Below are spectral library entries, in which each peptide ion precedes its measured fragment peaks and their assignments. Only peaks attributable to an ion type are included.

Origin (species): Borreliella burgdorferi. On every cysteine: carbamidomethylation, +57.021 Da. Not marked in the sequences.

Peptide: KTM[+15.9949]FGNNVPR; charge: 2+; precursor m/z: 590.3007
84.081 60 immonium K-NH3
101.107 12 a1
120.081 9 immonium F
175.119 31 y1
212.139 8 b2-H2O
255.145 17 y2-NH3
272.172 31 y2
485.284 8 y4
558.302 63 parent-CH4SO++
581.789 19 parent-NH3++
656.347 47 y6
803.417 64 y7
886.453 66 y8-CH4SO
950.448 29 y8
987.502 100 y9-CH4SO
1051.499 49 y9
Confidence: 99%